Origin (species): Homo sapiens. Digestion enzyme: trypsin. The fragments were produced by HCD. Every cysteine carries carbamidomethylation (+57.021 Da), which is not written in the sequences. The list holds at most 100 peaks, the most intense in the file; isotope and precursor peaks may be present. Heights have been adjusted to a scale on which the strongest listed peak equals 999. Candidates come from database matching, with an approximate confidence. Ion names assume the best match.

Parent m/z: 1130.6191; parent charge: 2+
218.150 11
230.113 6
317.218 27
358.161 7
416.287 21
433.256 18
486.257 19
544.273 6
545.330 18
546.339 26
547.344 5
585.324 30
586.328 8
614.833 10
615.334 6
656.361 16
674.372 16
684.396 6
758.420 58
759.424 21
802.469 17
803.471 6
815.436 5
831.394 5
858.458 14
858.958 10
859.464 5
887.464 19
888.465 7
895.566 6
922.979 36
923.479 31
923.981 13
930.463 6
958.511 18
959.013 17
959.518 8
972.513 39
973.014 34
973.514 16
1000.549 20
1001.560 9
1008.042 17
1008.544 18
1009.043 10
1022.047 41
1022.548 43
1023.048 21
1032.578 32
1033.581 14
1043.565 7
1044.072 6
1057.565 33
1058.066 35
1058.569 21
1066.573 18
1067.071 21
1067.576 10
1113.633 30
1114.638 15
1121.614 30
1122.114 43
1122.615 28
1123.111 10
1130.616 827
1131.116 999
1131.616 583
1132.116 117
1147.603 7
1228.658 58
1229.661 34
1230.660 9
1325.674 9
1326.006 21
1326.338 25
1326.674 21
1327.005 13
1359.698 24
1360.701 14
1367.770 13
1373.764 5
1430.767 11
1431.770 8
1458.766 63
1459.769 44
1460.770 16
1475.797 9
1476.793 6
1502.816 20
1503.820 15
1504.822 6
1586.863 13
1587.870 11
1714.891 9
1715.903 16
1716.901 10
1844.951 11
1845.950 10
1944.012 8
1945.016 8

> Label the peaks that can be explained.
218.150 y2
317.218 y3
358.161 DEI internal
416.287 y4
433.256 b3
486.257 VKEE internal
545.330 y5
546.339 b4
547.344 b4 13C
614.833 b10^2
615.334 b10^2 13C
656.361 y6-H2O
674.372 y6
758.420 b6
759.424 b6 13C
802.469 y7
803.471 y7 13C
858.458 b14^2
858.958 b14^2 13C
859.464 a7
887.464 b7
888.465 b7 13C
922.979 b15^2
923.479 b15^2 13C
923.981 b15^2 13C2
972.513 b16^2
973.014 b16^2 13C
973.514 b16^2 13C2
1000.549 b8
1001.560 b8 13C
1022.047 b17^2
1022.548 b17^2 13C
1023.048 b17^2 13C2
1032.578 y9
1033.581 y9 13C
1057.565 b18^2
1058.066 b18^2 13C
1058.569 b18^2 13C2
1113.633 b9
1114.638 b9 13C
1121.614 prec-H2O^2
1122.114 prec-H2O^2 13C
1122.615 prec-H2O^2 13C2
1123.111 prec-H2O^2 13C3
1130.616 prec^2
1131.116 prec^2 13C
1131.616 prec^2 13C2
1132.116 prec^2 13C3
1147.603 y10
1228.658 b10
1229.661 b10 13C
1230.660 b10 13C2
1359.698 b11
1360.701 b11 13C
1373.764 y12
1430.767 a12
1431.770 a12 13C
1458.766 b12
1459.769 b12 13C
1460.770 b12 13C2
1502.816 y13
1503.820 y13 13C
1504.822 y13 13C2
1586.863 b13
1587.870 b13 13C
1714.891 y15
1715.903 b14
1716.901 b14 13C
1844.951 b15
1845.950 b15 13C
1944.012 b16
1945.016 b16 13C

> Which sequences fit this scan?
YLRIPDEIIDMVKEEVVAK
How sure: 0.99